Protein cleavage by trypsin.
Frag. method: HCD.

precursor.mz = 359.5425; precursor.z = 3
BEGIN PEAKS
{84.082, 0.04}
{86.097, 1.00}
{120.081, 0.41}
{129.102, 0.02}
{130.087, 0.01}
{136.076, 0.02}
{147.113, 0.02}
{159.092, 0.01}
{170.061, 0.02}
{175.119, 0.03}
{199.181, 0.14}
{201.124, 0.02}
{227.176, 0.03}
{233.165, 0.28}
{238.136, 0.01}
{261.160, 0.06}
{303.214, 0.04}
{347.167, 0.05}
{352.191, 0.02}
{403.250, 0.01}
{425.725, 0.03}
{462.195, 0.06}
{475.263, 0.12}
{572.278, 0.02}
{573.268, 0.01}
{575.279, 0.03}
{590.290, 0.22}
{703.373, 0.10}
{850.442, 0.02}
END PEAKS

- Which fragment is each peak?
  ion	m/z
y1	147.113
y2	303.214
y4	475.263
y4++	238.136
y5	590.290
y6	703.373
y6++	352.191
y7	850.442
y7++	425.725
b2	227.176
y1-H2O	129.102
y1-NH3	130.087
y5-H2O	572.278
y5-NH3	573.268
a2	199.181
internal LF-CO	233.165
internal LF	261.160
immonium K-NH3	84.082
immonium L/I	86.097
immonium F	120.081

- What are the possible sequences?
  {"LLFIDGDRK": 0.99}